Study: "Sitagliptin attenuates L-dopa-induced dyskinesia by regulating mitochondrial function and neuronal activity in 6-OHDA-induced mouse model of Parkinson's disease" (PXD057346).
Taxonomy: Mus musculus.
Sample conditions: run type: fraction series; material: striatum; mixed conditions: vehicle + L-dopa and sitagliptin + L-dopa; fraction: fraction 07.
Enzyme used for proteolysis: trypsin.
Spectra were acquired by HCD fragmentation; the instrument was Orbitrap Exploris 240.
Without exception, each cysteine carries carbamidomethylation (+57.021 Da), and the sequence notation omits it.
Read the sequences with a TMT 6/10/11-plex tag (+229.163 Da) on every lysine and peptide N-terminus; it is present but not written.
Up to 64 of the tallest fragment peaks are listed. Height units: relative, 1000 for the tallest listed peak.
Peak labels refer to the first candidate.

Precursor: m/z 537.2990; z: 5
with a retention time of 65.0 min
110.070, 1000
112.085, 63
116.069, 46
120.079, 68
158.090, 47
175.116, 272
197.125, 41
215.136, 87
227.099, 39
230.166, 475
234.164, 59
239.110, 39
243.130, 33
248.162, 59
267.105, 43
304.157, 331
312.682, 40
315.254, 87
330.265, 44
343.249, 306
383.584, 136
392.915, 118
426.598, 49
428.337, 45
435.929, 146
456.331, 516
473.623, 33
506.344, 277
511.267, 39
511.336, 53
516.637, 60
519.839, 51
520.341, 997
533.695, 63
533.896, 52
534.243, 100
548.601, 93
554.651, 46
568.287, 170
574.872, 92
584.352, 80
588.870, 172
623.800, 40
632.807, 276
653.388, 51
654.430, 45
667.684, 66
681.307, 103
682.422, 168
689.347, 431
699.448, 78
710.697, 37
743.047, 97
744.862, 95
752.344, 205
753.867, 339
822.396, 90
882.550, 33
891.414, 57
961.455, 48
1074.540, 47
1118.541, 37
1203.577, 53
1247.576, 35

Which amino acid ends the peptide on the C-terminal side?
R = arginine.

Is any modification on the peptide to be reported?
No.

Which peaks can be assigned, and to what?
* 175.116 = y1 +R
* 304.157 = y2 +E
* 534.243 = y4 +TE
* 681.307 = y5 +F
* 752.344 = y6 +A
* 511.267 = y8²⁺ +LR
* 568.287 = y9²⁺ +N
* 632.807 = y10²⁺ +E
* 689.347 = y11²⁺ +I
* 753.867 = y12²⁺ +E
* 822.396 = y13²⁺ +H
* 548.601 = y13³⁺
* 667.684 = y14³⁺ +K
* 710.697 = y15³⁺ +E
* 743.047 = y16³⁺ +P
* 343.249 = b1 +L
* 456.331 = b2 +L
* 682.422 = b4 +PE
* 520.341 = b5²⁺ +K
* 588.870 = b6²⁺ +H
* 392.915 = b6³⁺
* 653.388 = b7²⁺ +E
* 435.929 = b7³⁺
* 473.623 = b8³⁺ +I
* 516.637 = b9³⁺ +E
* 554.651 = b10³⁺ +N
* 158.090 = y1-NH3
* 891.414 = y7-NH3
* 1118.541 = y9-NH3
* 1247.576 = y10-NH3
* 623.800 = y10-H2O²⁺
* 744.862 = y12-H2O²⁺
* 511.336 = b5-H2O²⁺
* 315.254 = a1
* 428.337 = a2
* 654.430 = a4
* 533.695 = precursor-H2O⁵⁺
* 533.896 = precursor-NH3⁵⁺
* 215.136 = EI-CO internal
* 227.099 = PE internal
* 239.110 = HE-CO internal
* 243.130 = EI internal
* 267.105 = HE internal
* 584.352 = PEK internal
* 110.070 = Imm-H
* 112.085 = Imm-R-NH3
* 120.079 = Imm-F
* 230.166 = intact tag

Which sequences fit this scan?
LLPEKHEIENLRAFTEER (confident)

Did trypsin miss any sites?
Cleavage was missed after K5 and R12, for a total of 2.

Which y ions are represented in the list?
y1, y2, y4, y5, y6, y8, y9, y10, y11, y12, y13, y14, y15 and y16.

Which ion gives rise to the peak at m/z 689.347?
At m/z 689.347 the ion is y11²⁺, which denotes the last 11 residues (IENLRAFTEER), charge 2+.

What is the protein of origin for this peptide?
Inverted formin-2 (Inf2, Q0GNC1), residues 711 to 728.